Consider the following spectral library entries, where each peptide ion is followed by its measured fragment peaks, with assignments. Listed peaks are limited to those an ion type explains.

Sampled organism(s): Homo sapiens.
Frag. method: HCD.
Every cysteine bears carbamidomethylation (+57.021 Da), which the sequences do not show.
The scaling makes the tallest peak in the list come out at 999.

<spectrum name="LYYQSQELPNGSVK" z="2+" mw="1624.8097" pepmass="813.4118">
<masses>129.10 130.09 136.08 147.11 198.09 212.10 216.10 246.18 249.16 258.11 269.12 277.16 292.13 299.14 327.13 333.21 345.14 356.16 361.15 371.19 372.23 379.16 390.24 440.22 455.19 504.28 568.28 583.32 584.31 601.33 696.41 714.42 825.44 843.46 953.51 954.49 971.52 1040.54 1041.53 1058.55 1169.59 1186.60 1349.68</masses>
<heights>45 44 999 60 41 50 69 43 617 28 74 344 255 85 91 39 41 66 25 29 30 45 94 57 27 43 22 78 89 911 27 244 41 108 25 71 39 35 31 253 58 35 43</heights>
<label>"y1-H2O" "y1-NH3" "immonium Y" "y1" "int. QS-H2O" "int. PN" "int. QS" "y2" "a2" "int. QE" "int. PNG" "b2" "int. YQ" "int. YY-CO" "int. YY" "y3" "int. SQE" "int. PNGS" "int. YQS-H2O" "int. QEL" "y4-H2O" "int. YQS" "y4" "b3" "int. YYQ" "y5" "b4" "y6-H2O" "y6-NH3" "y6" "y7-H2O" "y7" "y8-H2O" "y8" "y9-H2O" "y9-NH3" "y9" "y10-H2O" "y10-NH3" "y10" "y11-NH3" "y11" "y12"</label>
</spectrum>
P(correct): 99%

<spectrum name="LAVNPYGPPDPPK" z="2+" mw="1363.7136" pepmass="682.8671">
<masses>129.10 130.09 136.08 143.12 147.11 155.08 157.13 171.11 185.13 186.12 214.12 233.13 244.17 261.12 284.20 285.16 310.14 318.15 323.21 341.22 367.16 375.17 398.24 432.19 478.27 484.25 553.30 627.28 632.34 650.35 707.37 870.44 967.49 1081.53</masses>
<heights>51 32 76 41 71 34 178 45 399 38 140 76 169 37 105 36 124 38 53 999 103 38 43 32 25 70 28 297 35 265 349 179 430 92</heights>
<label>"y1-H2O" "y1-NH3" "immonium Y" "int. AV-CO" "y1" "int. GP" "a2" "int. AV" "b2" "int. VN-CO" "int. VN" "int. PY-CO" "y2" "int. PY" "b3" "int. AVN" "int. PPD" "int. PYG" "y3-H2O" "y3" "int. GPPD" "int. NPY" "b4" "int. NPYG" "b5-NH3" "y9²⁺" "y5" "int. PYGPPD" "y6-H2O" "y6" "y7" "y8" "y9" "y10"</label>
</spectrum>
P(correct): 99%

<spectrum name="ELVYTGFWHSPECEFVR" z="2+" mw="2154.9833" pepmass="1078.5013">
<masses>175.12 215.14 243.13 324.19 342.20 421.25 580.76 673.80 710.33 775.84 792.39 810.40 826.37 898.89 907.90 936.42 957.44 978.47 996.48 1023.46 1069.49 1115.53 1133.54 1160.51 1220.57 1346.59 1493.66 1550.68 1651.74 1814.80</masses>
<heights>218 195 464 75 250 109 95 101 141 149 101 91 202 104 276 960 199 79 84 999 667 73 205 962 188 607 185 454 397 247</heights>
<label>"y1" "a2" "b2" "b3-H2O" "b3" "y3" "y9²⁺" "y10²⁺" "y5" "y12²⁺" "b7-H2O" "b7" "y13²⁺" "y14-H2O²⁺" "y14²⁺" "y7" "y15²⁺" "b8-H2O" "b8" "y8" "p-H2O²⁺" "b9-H2O" "b9" "y9" "b10" "y10" "y11" "y12" "y13" "y14"</label>
</spectrum>
P(correct): 99%

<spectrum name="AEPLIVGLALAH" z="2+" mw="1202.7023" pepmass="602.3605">
<masses>110.07 156.08 157.13 173.09 183.15 185.13 185.17 201.09 209.10 211.14 213.16 227.11 242.15 270.18 298.14 324.23 340.20 341.22 355.23 423.30 480.32 502.32 581.34 906.58 1003.63</masses>
<heights>120 465 37 235 738 33 51 153 32 999 41 313 80 28 108 438 156 58 65 131 74 251 559 138 149</heights>
<label>"immonium H" "y1" "int. LA-CO" "a2" "int. PL-CO" "int. LA" "int. IV-CO" "b2" "y2-H2O" "int. PL" "int. IV" "y2" "int. GLA" "int. IVG" "b3" "int. PLI" "y3" "int. VGLA" "int. GLAL" "int. PLIV" "int. PLIVG" "y10²⁺" "y6" "y9" "y10"</label>
</spectrum>
P(correct): 99%

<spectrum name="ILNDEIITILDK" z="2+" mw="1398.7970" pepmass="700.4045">
<masses>102.06 129.10 130.09 147.11 197.13 199.18 202.08 215.14 227.18 228.13 230.08 262.14 324.19 328.22 341.22 359.12 375.23 488.31 567.27 568.26 585.29 589.36 702.44 815.52 944.56 1059.59 1173.64 1286.72</masses>
<heights>125 122 53 140 47 999 34 61 483 134 64 157 202 106 56 162 186 143 34 41 118 216 346 197 158 243 620 126</heights>
<label>"immonium E" "y1-H2O" "y1-NH3" "y1" "int. IT-H2O" "a2" "int. ND-CO" "int. IT" "b2" "int. LN" "int. ND" "y2" "b3-NH3" "int. IIT" "b3" "int. NDE" "y3" "y4" "b5-H2O" "b5-NH3" "b5" "y5" "y6" "y7" "y8" "y9" "y10" "y11"</label>
</spectrum>
P(correct): 99%

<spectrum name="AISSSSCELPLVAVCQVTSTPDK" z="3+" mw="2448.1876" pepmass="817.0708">
<masses>129.10 133.04 143.12 147.11 157.13 171.11 183.15 185.13 211.14 260.11 262.14 272.16 289.10 310.21 341.18 359.19 381.25 388.17 403.17 460.24 547.27 648.32 747.39 822.34 858.42 875.45 917.41 935.41 1032.47 1035.48 1134.55 1145.55 1205.59 1244.62 1304.66 1514.80</masses>
<heights>60 167 128 184 636 120 167 420 245 108 126 107 337 214 155 999 162 162 92 399 324 598 386 243 154 332 141 424 105 838 387 343 436 90 133 146</heights>
<label>"y1-H2O" "immonium C(cam)" "int. VA-CO" "y1" "a2" "int. VA" "int. LP-CO" "b2" "int. LP" "int. VC" "y2" "b3" "int. CQ" "int. PLV" "b4-H2O" "b4" "int. PLVA" "int. VCQ" "int. CEL" "y4" "y5" "y6" "y7" "b8" "y8-NH3" "y8" "b9-H2O" "b9" "b10" "y9" "y10" "b11" "y11" "b12" "y12" "y14"</label>
</spectrum>
P(correct): 99%